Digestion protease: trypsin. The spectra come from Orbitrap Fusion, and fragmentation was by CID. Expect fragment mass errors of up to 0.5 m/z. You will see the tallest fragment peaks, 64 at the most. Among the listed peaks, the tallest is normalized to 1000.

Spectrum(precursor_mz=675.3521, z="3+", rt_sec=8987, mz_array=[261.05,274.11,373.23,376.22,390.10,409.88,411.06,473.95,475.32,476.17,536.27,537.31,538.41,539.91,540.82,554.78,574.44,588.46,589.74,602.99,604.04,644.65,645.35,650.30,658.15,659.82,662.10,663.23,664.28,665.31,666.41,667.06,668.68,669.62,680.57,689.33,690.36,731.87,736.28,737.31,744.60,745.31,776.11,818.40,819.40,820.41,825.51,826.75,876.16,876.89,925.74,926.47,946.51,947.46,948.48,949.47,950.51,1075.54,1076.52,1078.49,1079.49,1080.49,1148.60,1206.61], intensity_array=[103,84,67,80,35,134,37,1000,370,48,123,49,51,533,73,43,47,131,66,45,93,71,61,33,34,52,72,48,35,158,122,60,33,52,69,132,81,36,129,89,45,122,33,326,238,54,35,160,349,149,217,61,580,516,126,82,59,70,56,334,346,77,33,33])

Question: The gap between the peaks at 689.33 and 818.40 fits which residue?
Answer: The difference is 129.07, which corresponds to glutamate (E), residue mass 129.04.

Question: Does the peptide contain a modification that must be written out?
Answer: Yes, list a TMT 6/10/11-plex tag on the N-terminus and carbamidomethylation on C3.

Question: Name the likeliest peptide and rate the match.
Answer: (+229.16)-VTC(+57.02)VEMEPLAEYVVR
Probability correct: 0.99
Alternative assignments: none

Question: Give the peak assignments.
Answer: y2+ at 274.11, y3+ at 373.23, b5++ at 409.88, y8++ at 473.95, b6++ at 475.32, y4+ at 536.27, y4+ iso1 at 537.31, y9++ at 538.41, b7++ at 539.91, b8++ at 588.46, y10++ at 604.04, y5+ at 665.31, b4+ at 689.33, y6+ at 736.28, b11++ at 745.31, b5+ at 818.40, b12++ at 826.75, b13++ at 876.16, b14++ at 925.74, y8+ at 946.51, y9+ at 1075.54, y9+ iso1 at 1076.52, b7+ at 1078.49, y10+ at 1206.61

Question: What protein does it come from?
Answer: Receptor-type tyrosine-protein phosphatase kappa (PTPRK, Q15262), residues 1011 to 1025.